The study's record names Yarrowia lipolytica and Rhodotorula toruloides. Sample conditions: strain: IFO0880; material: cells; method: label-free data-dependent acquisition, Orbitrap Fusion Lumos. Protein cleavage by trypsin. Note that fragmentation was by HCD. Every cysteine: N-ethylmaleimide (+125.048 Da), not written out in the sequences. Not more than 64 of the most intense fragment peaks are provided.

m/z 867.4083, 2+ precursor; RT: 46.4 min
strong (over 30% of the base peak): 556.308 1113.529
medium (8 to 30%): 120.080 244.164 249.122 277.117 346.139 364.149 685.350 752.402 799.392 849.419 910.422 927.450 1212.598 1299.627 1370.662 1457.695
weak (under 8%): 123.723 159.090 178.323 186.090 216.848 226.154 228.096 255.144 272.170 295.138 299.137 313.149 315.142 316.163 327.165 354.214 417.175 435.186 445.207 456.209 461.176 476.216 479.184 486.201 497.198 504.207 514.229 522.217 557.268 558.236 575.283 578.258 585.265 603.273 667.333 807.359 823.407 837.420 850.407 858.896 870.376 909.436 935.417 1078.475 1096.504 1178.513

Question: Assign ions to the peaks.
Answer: 244.16 y2 +PK | 556.31 y5 +PSQ | 685.35 y6 +E | 799.39 y7 +N | 927.45 y8 +Q | 1113.53 y9 +W | 557.27 y9^2 | 1212.60 y10 +V | 1299.63 y11 +S | 1370.66 y12 +A | 1457.70 y13 +S | 277.12 b2 +FE | 364.15 b3 +S | 435.19 b4 +A | 522.22 b5 +S | 807.36 b7 +VW | 935.42 b8 +Q | 1178.51 b10 +NE | 226.15 y2-H2O | 354.21 y3-H2O | 667.33 y6-H2O | 909.44 y8-H2O | 910.42 y8-NH3 | 1096.50 y9-NH3 | 346.14 b3-H2O | 417.18 b4-H2O | 504.21 b5-H2O | 603.27 b6-H2O | 249.12 a2 | 858.90 prec-NH3^2 | 295.14 internal-PSQ-H2O | 313.15 internal-PSQ | 315.14 internal-WQ | 120.08 imm F | 159.09 imm W

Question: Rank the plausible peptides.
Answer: FESASVWQNEPSQPK 99%

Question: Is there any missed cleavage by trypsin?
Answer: No missed sites.

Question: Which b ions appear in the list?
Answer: b2, b3, b4, b5, b7, b8 and b10.

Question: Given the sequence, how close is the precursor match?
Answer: Computed m/z 867.4101, giving -2.1 ppm error.

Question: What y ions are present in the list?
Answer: y2, y5, y6, y7, y8, y9, y10, y11, y12 and y13.